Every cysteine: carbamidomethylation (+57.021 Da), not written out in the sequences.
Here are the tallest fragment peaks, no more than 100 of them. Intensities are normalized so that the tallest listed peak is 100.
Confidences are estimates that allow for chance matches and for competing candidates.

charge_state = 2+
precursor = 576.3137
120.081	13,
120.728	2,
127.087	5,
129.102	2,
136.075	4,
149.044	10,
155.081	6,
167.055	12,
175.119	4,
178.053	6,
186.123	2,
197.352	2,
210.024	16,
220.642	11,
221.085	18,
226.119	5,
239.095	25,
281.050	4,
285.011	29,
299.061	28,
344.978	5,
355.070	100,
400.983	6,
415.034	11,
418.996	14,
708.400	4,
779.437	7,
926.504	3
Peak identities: y1 = 175.119, y6 = 708.400, y7 = 779.437, y8 = 926.504, b2 = 155.081, b3 = 226.119, a2 = 127.087, immonium F = 120.081
Peptide: GPAFAFSLVSR
Conf.: high
Mods: none
Monoisotopic mass: 1150.6135 Da
Bond coverage: 5 of 10
Residues the ladder does not order: G1-P2, F6-S10

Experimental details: Peptides were generated by digestion with trypsin. Data were collected on Orbitrap Fusion. These are deconvoluted peaks, so an ion of higher charge, the precursor included, can appear at its 1+ m/z.